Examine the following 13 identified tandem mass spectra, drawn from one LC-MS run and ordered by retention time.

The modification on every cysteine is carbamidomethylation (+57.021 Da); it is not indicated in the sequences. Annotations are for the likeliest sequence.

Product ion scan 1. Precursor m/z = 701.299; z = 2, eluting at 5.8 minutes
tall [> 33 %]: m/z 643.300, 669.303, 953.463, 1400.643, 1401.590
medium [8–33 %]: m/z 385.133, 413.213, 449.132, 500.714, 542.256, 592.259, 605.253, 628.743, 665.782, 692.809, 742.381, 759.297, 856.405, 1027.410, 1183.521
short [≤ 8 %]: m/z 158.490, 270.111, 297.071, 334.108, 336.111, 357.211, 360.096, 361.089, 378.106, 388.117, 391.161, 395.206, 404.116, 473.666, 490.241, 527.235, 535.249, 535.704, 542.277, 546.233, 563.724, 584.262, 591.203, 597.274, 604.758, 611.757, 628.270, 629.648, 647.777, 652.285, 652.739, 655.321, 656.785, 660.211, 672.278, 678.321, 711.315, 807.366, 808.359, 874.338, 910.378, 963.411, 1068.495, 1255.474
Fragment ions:
  334.108 b3+
  385.133 b4-CH4SO+
  395.206 y3-H2O+
  413.213 y3+
  449.132 b4+
  542.256 y4+
  563.724 b10++
  592.259 y10++
  643.300 y5+
  656.785 y11-H2O++
  665.782 y11++
  669.303 p-CH4SO++
  678.321 internal-PNVTEH
  742.381 y6+
  759.297 b7+
  856.405 y7+
  953.463 y8+
  1068.495 y9+
  1183.521 y10+
  1255.474 b11+
  1401.590 p+
Ranked matches:
* AM[+15.9949]DDPNVTEHEK | 0.99
Modifications: oxidation on M2
Chemical formula: C56H88N16O24S
Explained intensity: 62%
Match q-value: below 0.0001
Neutral mass: 1400.583 Da

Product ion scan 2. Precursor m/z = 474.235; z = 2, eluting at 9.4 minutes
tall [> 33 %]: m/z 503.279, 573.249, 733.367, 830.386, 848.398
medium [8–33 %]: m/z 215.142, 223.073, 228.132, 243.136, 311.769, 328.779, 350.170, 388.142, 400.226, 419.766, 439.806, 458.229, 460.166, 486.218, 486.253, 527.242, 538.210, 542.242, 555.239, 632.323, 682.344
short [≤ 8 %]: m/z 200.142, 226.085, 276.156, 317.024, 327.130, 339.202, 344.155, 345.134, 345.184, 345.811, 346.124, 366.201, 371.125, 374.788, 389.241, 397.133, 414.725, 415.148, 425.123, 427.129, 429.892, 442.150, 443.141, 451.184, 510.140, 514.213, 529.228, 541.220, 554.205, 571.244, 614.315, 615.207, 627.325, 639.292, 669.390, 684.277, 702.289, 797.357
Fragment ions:
  228.132 internal-NI
  243.136 y4-H2O++
  276.156 y2+
  346.124 internal-DTE
  389.241 y3+
  460.166 internal-DTEN
  486.218 internal-ENIE
  486.253 y4-NH3+
  503.279 y4+
  541.220 b5-H2O+
  614.315 y5-H2O+
  632.323 y5+
  733.367 y6+
  830.386 y7-H2O+
  848.398 y7+
Ranked matches:
* VDTENIEK | 0.99
Modifications: none
Chemical formula: C39H66N10O17
Explained intensity: 51%
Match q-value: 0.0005
Neutral mass: 946.455 Da

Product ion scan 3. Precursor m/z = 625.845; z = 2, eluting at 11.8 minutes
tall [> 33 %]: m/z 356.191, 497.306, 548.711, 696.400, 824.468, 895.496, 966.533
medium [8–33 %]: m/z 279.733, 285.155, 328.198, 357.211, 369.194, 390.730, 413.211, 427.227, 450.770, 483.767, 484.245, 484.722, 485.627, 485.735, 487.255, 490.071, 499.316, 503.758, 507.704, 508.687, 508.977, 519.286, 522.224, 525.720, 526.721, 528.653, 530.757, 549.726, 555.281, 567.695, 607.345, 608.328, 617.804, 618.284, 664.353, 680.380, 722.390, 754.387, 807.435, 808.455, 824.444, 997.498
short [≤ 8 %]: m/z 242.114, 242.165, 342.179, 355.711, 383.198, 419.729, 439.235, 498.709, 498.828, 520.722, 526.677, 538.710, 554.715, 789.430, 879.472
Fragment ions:
  285.155 b4+
  328.198 a5+
  356.191 b5+
  427.227 b6+
  483.767 y10++
  497.306 y5+
  519.286 y11++
  555.281 b7+
  696.400 y7+
  754.387 b9+
  807.435 y8-NH3+
  824.468 y8+
  895.496 y9+
  966.533 y10+
Ranked matches:
* AAAAAAQAQPGPVK | 0.90
Modifications: none
Chemical formula: C54H91N17O17
Explained intensity: 47%
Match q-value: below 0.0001
Neutral mass: 1249.675 Da

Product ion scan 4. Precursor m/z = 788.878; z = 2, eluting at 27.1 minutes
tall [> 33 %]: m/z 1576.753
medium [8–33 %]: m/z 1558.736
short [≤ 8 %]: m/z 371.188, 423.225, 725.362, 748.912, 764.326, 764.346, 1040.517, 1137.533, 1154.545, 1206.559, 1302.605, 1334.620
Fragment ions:
  371.188 b3+
  423.225 y3+
  764.346 y6+
  1137.533 b11-NH3+
  1154.545 b11+
  1206.559 y11+
  1334.620 y12+
  1576.753 p+
Ranked matches:
* ELQAAGRSPEDFEK | 0.90
Modifications: none
Chemical formula: C67H105N19O25
Explained intensity: 87%
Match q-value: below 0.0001
Neutral mass: 1575.741 Da

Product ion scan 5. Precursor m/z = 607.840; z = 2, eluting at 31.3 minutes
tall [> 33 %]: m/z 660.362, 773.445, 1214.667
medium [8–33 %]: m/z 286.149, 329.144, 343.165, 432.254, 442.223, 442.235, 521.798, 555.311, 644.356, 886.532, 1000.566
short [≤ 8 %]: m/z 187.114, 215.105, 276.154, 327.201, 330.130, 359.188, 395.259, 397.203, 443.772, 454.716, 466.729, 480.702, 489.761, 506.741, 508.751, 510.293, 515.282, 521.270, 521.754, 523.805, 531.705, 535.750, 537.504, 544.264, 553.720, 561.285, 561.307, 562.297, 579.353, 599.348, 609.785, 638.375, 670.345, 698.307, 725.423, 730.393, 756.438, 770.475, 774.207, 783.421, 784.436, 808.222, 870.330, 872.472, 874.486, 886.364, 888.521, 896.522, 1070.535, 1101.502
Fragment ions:
  215.105 b2+
  276.154 y2+
  286.149 internal-ER
  327.201 internal-VNI
  329.144 b3+
  432.254 y3+
  442.235 b4+
  443.772 y7++
  544.264 y4-NH3+
  555.311 b5+
  561.307 y4+
  660.362 y5+
  773.445 y6+
  783.421 b7+
  886.532 y7+
  1000.566 y8+
  1214.667 p+
Ranked matches:
* DVNILVEREK | 0.99
Modifications: none
Chemical formula: C52H91N15O18
Explained intensity: 61%
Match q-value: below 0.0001
Neutral mass: 1213.665 Da

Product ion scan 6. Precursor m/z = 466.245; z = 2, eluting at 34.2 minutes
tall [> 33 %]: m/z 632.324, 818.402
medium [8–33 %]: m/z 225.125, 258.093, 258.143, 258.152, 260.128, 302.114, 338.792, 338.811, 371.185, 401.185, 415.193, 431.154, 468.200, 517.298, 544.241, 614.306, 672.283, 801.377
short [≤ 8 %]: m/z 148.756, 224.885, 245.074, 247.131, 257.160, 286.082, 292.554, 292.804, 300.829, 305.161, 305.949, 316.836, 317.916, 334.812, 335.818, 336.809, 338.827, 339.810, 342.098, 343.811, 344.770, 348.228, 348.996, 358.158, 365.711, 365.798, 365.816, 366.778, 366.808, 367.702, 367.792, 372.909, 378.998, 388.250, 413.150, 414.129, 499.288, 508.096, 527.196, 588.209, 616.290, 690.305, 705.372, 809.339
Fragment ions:
  245.074 internal-DE
  257.160 y2-H2O+
  258.143 y2-NH3+
  302.114 internal-WD
  358.158 internal-DEL
  388.250 y3+
  415.193 b3+
  431.154 internal-WDE
  499.288 y4-H2O+
  517.298 y4+
  544.241 b4+
  614.306 y5-H2O+
  632.324 y5+
  801.377 y6-NH3+
  818.402 y6+
Ranked matches:
* IWDELQK | 0.98
Modifications: none
Chemical formula: C43H66N10O13
Explained intensity: 50%
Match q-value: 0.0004
Neutral mass: 930.475 Da

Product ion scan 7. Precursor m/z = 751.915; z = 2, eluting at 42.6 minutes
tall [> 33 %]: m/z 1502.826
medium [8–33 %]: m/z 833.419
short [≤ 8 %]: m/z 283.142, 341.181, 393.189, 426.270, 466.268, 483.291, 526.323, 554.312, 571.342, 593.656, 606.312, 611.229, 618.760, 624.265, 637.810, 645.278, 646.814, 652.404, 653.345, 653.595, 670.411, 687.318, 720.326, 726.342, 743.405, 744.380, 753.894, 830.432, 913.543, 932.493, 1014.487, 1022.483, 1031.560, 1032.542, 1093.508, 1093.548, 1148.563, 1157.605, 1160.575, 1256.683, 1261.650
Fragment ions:
  554.312 b5-NH3+
  571.342 b5+
  652.404 b6-H2O+
  670.411 b6+
  743.405 p-NH3++
  833.419 y7+
  932.493 y8+
  1031.560 y9+
  1261.650 y11+
  1502.826 p+
Ranked matches:
* KITEVVLEEDVTK | 0.90
Modifications: none
Chemical formula: C66H115N15O24
Explained intensity: 76%
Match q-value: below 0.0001
Neutral mass: 1501.815 Da

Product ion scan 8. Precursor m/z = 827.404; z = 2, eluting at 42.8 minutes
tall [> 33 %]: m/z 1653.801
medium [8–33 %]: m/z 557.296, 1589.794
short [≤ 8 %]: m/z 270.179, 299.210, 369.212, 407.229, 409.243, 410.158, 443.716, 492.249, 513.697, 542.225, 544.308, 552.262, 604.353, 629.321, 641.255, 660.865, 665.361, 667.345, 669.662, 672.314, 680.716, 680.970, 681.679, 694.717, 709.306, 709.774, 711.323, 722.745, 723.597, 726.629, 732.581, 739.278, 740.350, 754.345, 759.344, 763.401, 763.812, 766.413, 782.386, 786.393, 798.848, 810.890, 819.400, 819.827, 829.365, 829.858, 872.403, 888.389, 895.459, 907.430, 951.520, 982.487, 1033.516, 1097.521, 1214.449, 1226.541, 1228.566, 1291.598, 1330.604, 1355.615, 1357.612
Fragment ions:
  299.210 b3+
  407.229 y3+
  557.296 b5+
  667.345 y5+
  672.314 b6+
  754.345 b13++
  759.344 b7+
  766.413 y6+
  888.389 b8+
  895.459 y7+
  982.487 y8+
  1033.516 y9-CH4SO+
  1097.521 y9+
  1226.541 y10+
  1291.598 y11-CH4SO+
  1330.604 b12-CH4SO+
  1355.615 y11+
  1653.801 p+
Ranked matches:
* GKIEEDSEVLM[+15.9949]M[+15.9949]IK | 0.99
Modifications: oxidation on M11 and oxidation on M12
Chemical formula: C69H120N16O26S2
Explained intensity: 56%
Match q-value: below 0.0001
Neutral mass: 1652.793 Da

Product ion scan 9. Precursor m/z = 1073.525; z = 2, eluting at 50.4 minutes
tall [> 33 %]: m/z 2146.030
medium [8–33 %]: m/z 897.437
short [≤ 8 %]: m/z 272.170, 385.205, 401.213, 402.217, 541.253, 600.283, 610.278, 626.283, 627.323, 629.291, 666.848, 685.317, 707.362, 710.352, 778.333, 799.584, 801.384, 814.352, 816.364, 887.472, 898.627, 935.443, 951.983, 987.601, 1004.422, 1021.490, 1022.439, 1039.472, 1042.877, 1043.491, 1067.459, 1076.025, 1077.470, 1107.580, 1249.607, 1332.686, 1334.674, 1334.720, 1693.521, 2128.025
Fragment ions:
  272.170 y2+
  385.205 internal-PLSS
  401.213 y3+
  541.253 b5+
  610.278 b6-H2O+
  666.848 y13++
  685.317 b7+
  814.352 b8+
  897.437 y9+
  951.983 y19++
  1022.439 b10-NH3+
  1039.472 b10+
  1107.580 y11+
  1249.607 b12+
  1332.686 y13+
  2146.030 p+
Ranked matches:
* QDPLSSGEPQPLPSSPGAEPR | 0.90
Modifications: none
Chemical formula: C91H144N26O34
Explained intensity: 77%
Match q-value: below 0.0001
Neutral mass: 2145.035 Da

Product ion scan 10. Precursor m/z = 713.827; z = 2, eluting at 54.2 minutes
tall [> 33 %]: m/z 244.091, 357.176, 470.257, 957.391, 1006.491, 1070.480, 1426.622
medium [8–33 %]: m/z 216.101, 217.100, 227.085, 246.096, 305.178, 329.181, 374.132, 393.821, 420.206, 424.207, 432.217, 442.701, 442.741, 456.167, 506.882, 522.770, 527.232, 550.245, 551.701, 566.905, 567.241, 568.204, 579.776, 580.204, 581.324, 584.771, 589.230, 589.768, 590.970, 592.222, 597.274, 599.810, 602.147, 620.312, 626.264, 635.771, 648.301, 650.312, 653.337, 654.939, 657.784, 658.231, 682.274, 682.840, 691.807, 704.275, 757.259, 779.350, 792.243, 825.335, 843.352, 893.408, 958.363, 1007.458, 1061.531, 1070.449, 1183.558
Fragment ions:
  244.091 b2+
  305.178 y3+
  329.181 a3+
  357.176 b3+
  420.206 y4+
  470.257 b4+
  527.232 y9-NH3++
  567.241 y5+
  650.312 y6-CH4SO+
  779.350 y7-CH4SO+
  825.335 y7-H2O+
  843.352 y7+
  957.391 y8+
  1070.480 y9+
  1183.558 y10+
Ranked matches:
* NELLNEFM[+15.9949]DSAK | 0.99
Modifications: oxidation on M8
Chemical formula: C60H95N15O23S
Explained intensity: 41%
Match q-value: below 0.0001
Neutral mass: 1425.639 Da

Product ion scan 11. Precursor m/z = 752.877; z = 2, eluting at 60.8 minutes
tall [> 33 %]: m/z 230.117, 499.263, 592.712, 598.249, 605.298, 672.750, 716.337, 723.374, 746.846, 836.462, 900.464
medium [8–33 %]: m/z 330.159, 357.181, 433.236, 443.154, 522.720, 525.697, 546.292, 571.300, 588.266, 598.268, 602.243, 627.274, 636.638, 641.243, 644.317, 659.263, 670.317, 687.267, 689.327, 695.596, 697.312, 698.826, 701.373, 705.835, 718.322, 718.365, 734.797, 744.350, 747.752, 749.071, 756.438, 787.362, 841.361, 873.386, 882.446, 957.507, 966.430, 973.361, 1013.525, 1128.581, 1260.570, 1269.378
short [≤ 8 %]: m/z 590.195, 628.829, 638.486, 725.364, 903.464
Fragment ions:
  588.266 b5-NH3+
  605.298 b5+
  628.829 y11++
  716.337 y6+
  718.365 b6+
  723.374 y7-CH4SO+
  744.350 p-NH3++
  787.362 y7+
  836.462 y8-CH4SO+
  882.446 y8-H2O+
  900.464 y8+
  1013.525 y9+
  1128.581 y10+
Ranked matches:
* TFQDILAAM[+15.9949]PEPR | 0.99
Modifications: oxidation on M9
Chemical formula: C66H105N17O21S
Explained intensity: 29%
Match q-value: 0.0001
Neutral mass: 1503.739 Da

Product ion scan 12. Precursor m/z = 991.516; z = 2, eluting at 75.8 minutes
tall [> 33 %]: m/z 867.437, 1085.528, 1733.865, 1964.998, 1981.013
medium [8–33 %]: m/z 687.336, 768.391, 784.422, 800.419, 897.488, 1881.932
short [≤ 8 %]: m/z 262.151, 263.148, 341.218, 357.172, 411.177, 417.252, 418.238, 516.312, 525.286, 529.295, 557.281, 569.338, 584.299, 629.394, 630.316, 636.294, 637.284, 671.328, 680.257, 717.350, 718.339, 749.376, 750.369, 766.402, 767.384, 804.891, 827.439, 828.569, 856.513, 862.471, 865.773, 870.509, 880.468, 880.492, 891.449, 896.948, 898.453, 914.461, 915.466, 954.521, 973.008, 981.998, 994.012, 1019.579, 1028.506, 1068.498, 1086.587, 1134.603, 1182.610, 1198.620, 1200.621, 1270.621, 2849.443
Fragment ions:
  262.151 y2+
  341.218 internal-LNL
  357.172 internal-LEN
  418.238 y4+
  529.295 a5+
  557.281 b5+
  630.316 y6+
  671.328 b6+
  687.336 y7+
  766.402 b7-H2O+
  767.384 b7-NH3+
  784.422 b7+
  800.419 y8+
  880.468 b8-NH3+
  891.449 y17++
  897.488 b8+
  914.461 y9+
  954.521 b9+
  1028.506 y10+
  1068.498 y11-NH3+
  1085.528 y11+
  1182.610 b11+
  1198.620 y12+
Ranked matches:
* SLENLNLLGNNLGPDGVSR | 0.99
Modifications: none
Chemical formula: C83H140N26O30
Explained intensity: 29%
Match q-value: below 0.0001
Neutral mass: 1981.017 Da

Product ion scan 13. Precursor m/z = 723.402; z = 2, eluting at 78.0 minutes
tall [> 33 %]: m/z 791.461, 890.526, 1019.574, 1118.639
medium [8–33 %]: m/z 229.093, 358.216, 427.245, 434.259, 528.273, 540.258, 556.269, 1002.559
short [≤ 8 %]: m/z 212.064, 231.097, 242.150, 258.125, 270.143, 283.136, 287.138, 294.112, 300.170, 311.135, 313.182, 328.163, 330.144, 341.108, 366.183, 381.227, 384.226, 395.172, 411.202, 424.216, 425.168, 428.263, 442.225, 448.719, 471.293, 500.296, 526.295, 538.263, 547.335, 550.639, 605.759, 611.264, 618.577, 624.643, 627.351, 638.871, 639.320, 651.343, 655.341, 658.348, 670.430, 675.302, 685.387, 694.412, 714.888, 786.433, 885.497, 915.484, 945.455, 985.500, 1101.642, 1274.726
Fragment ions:
  212.064 b3-NH3+
  229.093 b3+
  311.135 b4-NH3+
  328.163 b4+
  434.259 y4+
  471.293 internal-PFLL
  528.273 a6+
  538.263 b6-H2O+
  547.335 y5+
  556.269 b6+
  655.341 b7+
  694.412 y6+
  714.888 p-NH3++
  791.461 y7+
  890.526 y8+
  1002.559 y9-NH3+
  1019.574 y9+
  1118.639 y10+
  1274.726 y12+
Ranked matches:
* NGGVVEVPFLLSSK | 0.99
Modifications: none
Chemical formula: C66H108N16O20
Explained intensity: 60%
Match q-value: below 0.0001
Neutral mass: 1444.789 Da

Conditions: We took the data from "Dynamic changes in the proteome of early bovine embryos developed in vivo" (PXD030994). This one is from Bos taurus. The study follows proteome changes across preimplantation development of bovine embryos produced in vivo in superovulated, inseminated donor cows. Pools of embryos at successive stages (8-12 cell, morula, compact morula, blastocyst in these runs) were compared by label-free spectral counting, with pairwise comparisons between consecutive stages. The sample: strain: Holstein (donor dams); material: pooled embryos; setting: developed in vivo; time: blastocyst. Proteolysis was carried out with trypsin. The instrument in this experiment was timsTOF Pro.